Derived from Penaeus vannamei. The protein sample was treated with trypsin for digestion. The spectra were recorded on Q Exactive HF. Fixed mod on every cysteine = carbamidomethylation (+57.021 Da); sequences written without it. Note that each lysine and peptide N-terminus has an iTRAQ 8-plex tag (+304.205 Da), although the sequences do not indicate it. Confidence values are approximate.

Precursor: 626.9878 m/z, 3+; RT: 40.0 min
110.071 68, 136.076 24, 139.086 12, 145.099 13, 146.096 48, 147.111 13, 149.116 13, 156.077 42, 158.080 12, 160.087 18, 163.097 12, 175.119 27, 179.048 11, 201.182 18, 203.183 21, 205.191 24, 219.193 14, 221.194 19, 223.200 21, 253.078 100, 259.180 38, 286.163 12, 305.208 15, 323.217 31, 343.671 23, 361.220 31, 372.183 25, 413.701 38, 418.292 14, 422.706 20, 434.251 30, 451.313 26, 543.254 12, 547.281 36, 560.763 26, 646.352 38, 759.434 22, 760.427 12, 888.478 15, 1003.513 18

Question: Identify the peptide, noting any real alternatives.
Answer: EHDGTFELVADVSR
Estimated probability: 0.99

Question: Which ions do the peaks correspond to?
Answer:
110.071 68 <immonium H>, 136.076 24 <?>, 139.086 12 <?>, 145.099 13 <?>, 146.096 48 <?>, 147.111 13 <?>, 149.116 13 <?>, 156.077 42 <?>, 158.080 12 <?>, 160.087 18 <?>, 163.097 12 <?>, 175.119 27 <y1>, 179.048 11 <?>, 201.182 18 <?>, 203.183 21 <?>, 205.191 24 <?>, 219.193 14 <?>, 221.194 19 <?>, 223.200 21 <?>, 253.078 100 <?>, 259.180 38 <?>, 286.163 12 <b2 2+>, 305.208 15 <?>, 323.217 31 <?>, 343.671 23 <b3 2+>, 361.220 31 <y3>, 372.183 25 <b4 2+>, 413.701 38 <b5-H2O 2+>, 418.292 14 <?>, 422.706 20 <b5 2+>, 434.251 30 <b1>, 451.313 26 <?>, 543.254 12 <?>, 547.281 36 <y5>, 560.763 26 <b7 2+>, 646.352 38 <y6>, 759.434 22 <y7>, 760.427 12 <?>, 888.478 15 <y8>, 1003.513 18 <?>

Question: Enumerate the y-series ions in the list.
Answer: y1, y3, y5, y6, y7 and y8.

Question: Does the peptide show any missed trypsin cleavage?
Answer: No, none.

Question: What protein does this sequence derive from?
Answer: Uncharacterized protein (C7M84_024085, A0A423U221), residues 218 to 231.

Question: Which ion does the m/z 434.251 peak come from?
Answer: Ion b1 is the peak at m/z 434.251: the first residue (E), charge 1+.